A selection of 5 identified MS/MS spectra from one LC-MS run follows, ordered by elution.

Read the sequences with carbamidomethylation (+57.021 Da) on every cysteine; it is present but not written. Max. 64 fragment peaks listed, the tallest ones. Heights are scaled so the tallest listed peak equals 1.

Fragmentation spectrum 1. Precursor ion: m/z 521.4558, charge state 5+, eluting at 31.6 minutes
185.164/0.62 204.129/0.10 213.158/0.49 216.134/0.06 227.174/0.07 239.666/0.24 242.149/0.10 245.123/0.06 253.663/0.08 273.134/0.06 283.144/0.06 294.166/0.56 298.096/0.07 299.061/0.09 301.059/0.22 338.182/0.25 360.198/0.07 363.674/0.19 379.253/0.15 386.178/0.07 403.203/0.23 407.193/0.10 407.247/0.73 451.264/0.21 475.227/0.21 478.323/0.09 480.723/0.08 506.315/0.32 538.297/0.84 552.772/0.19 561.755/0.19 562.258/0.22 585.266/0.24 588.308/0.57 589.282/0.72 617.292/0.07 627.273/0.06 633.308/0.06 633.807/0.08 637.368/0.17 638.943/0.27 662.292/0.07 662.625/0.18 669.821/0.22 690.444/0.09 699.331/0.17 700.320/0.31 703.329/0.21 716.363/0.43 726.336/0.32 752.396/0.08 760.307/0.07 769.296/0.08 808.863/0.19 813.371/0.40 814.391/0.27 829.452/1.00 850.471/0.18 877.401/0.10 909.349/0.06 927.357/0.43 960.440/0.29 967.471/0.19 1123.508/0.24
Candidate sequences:
#1 RHLVLACHYDSKYFSHWNNR - 0.99
What each peak is:
407.247 b3
589.282 y4
185.164 int LV-CO
294.166 b2
213.158 int LV
813.371 y6
726.336 y5
506.315 b4
960.440 y7
1123.508 y8
585.266 y13^3+
403.203 y3
562.258 y8^2+
669.821 y10^2+
808.863 y12^2+
363.674 y5^2+
850.471 b7
379.253 a3
407.193 y6^2+
204.129 b3^2+
877.401 y13^2+
478.323 a4
690.444 b6
253.663 b4^2+
633.807 b10^2+ M+1
480.723 y7^2+
662.292 y15^3+
298.096 int CH
386.178 y3-NH3
617.292 y9-H2O^2+
216.134 int SK
633.308 b10^2+

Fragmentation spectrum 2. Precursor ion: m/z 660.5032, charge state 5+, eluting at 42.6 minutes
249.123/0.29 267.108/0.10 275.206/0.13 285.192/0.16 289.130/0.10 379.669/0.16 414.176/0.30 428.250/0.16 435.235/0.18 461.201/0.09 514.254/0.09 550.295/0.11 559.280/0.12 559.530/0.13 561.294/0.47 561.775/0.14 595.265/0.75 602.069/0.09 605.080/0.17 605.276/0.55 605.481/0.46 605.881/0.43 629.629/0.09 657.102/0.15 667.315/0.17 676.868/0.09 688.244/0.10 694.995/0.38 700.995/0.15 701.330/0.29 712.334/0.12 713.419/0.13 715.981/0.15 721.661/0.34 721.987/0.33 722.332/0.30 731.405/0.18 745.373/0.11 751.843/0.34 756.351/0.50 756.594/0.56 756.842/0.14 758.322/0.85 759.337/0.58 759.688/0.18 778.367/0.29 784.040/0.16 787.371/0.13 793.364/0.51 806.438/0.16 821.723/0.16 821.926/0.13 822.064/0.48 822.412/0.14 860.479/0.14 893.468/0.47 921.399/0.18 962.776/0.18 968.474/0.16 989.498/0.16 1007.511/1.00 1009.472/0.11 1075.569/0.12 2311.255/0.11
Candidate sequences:
#1 FEHCNFNDVTTRLRENELTYYCCKK selected as M+1 - 0.85
What each peak is:
758.322 y5
595.265 y4
605.276 y23^5+ M+1
822.064 y19^3+ M+1
605.481 y23^5+ M+2
721.661 b17^3+
414.176 b3
249.123 a2
435.235 y3
921.399 y6
605.080 y23^5+
379.669 y5^2+
821.723 y19^3+
275.206 y2
745.373 y17^3+
688.244 b5
461.201 y6^2+

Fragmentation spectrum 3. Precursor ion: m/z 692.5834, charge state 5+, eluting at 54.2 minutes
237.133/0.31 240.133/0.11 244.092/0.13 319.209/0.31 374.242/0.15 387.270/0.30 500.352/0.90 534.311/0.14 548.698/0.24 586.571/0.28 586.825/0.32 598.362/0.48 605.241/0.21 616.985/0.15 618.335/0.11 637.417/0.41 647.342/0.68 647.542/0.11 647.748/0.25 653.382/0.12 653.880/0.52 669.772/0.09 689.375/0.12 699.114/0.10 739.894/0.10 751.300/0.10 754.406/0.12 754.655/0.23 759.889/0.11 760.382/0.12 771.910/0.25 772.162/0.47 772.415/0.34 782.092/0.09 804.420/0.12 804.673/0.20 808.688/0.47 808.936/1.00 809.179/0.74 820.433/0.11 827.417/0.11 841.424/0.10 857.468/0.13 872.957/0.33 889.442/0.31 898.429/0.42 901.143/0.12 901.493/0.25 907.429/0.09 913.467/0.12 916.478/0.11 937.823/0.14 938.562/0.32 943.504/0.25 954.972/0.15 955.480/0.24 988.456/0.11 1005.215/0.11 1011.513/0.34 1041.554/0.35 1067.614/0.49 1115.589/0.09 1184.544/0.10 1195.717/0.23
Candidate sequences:
#1 LIFAGKQLEDGRTLSDYNIQKESTLHLVLR selected as M+1 - 0.90
What each peak is:
500.352 y4
653.880 y11-NH3^2+
1067.614 y9
598.362 y10^2+
637.417 y5
1011.513 b18^2+
872.957 b16^2+
938.562 y8
586.825 b11^2+
319.209 y5^2+
387.270 y3
943.504 y24^3+
1195.717 y10
374.242 b3
534.311 y9^2+
653.382 y11-H2O^2+
1005.215 y26^3+
1115.589 b10

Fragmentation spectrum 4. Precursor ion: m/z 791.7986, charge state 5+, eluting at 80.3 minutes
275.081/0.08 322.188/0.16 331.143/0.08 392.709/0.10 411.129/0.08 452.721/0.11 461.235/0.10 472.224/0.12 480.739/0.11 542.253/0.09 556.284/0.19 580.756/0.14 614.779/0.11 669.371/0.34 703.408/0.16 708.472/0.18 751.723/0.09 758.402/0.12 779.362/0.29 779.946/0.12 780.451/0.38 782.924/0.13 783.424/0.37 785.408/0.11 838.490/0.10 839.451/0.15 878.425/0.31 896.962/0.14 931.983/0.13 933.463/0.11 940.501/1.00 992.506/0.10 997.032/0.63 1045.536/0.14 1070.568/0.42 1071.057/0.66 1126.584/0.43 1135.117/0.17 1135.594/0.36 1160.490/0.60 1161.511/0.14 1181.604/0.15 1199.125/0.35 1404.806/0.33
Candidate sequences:
#1 AIHYALNCCGLAGGVEQFISDICPKKDVLETFTVK selected as M+1 - 0.90
What each peak is:
940.501 y16^2+
997.032 y17^2+
1160.490 b10
1070.568 y18^2+
783.424 b7
1199.125 y20^2+
669.371 b6
1404.806 y12
779.362 b15^2+
556.284 b5
322.188 b3
839.451 y14^2+
896.962 y15^2+
580.756 b10^2+
931.983 y16-NH3^2+
782.924 y13^2+
472.224 b8^2+
331.143 int CGL
275.081 int NC

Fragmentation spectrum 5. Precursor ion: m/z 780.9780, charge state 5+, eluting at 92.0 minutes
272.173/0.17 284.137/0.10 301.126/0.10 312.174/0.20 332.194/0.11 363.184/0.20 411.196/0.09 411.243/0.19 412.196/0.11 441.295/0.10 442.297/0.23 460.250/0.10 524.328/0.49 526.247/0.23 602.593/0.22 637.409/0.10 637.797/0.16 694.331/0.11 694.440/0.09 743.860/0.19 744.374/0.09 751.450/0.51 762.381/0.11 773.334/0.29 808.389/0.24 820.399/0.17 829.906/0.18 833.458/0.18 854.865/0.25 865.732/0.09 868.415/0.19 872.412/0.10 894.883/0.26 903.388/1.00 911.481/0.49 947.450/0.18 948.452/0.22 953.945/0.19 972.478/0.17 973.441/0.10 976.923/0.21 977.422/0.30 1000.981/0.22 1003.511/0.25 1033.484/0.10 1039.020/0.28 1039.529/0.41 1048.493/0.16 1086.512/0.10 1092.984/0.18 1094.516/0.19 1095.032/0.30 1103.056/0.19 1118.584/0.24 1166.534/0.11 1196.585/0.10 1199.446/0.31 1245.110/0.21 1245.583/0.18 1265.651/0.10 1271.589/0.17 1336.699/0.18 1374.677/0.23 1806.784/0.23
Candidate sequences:
#1 AFIQLWAFDAVKGKCVLFPYGGCQGNGNKFYSEK selected as M+1 - 0.85
What each peak is:
903.388 y16^2+
977.422 y17^2+ M+1
773.334 y14^2+
894.883 y16-NH3^2+
854.865 y15^2+
526.247 y4
602.593 y16^3+
976.923 y17^2+
363.184 y3
1271.589 y11
972.478 y8
332.194 b3
1086.512 y9
460.250 b4

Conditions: Sample species: Homo sapiens. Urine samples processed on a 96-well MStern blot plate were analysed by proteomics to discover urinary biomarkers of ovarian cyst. Conditions of this sample: material: urine; method: MStern blot, Q Exactive, 75 min gradient, DDA. The peptides result from digestion with trypsin. The experiment used HCD for fragmentation.